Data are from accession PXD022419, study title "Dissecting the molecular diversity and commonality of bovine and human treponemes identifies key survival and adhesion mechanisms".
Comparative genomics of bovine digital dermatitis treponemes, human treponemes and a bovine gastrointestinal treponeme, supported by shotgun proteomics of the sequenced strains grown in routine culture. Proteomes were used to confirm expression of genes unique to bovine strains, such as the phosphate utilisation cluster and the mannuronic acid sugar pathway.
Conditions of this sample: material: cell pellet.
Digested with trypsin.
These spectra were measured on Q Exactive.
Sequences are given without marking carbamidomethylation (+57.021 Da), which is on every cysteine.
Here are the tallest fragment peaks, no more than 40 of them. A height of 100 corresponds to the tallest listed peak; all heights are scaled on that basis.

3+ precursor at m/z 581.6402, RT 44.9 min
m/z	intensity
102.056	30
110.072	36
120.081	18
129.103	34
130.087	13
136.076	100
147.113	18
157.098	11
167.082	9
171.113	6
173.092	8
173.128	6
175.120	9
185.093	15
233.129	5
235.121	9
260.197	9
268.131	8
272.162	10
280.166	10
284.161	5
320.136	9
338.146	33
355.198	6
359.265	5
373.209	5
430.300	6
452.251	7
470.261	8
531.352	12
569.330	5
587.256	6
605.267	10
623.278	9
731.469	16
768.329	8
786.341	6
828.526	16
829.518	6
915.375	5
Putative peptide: AEHPSTYEPSITAVLK
Probability: 99%
Calculated mass: 1741.8887 Da
Precursor mass error: +5.8 ppm
Matched intensity: 84%
Peak identities: Y immonium at 136.076, H immonium at 110.072, y1-H2O at 129.103, b3 at 338.146, E immonium at 102.056, y1 at 147.113, y8 at 828.526, y7 at 731.469, int. PS at 185.093, y1-NH3 at 130.087, y5 at 531.352, int. PS-CO at 157.098, int. TAV at 272.162, b6-H2O at 605.267, int. PS-H2O at 167.082, b6 at 623.278, int. HP at 235.121, b3-H2O at 320.136, y2 at 260.197, a2 at 173.092, b7-H2O at 768.329, int. PSITA at 470.261, b7 at 786.341, y4 at 430.300, int. AV at 171.113, b8 at 915.375, int. SITA at 373.209, y3 at 359.265, int. PSITAV at 569.330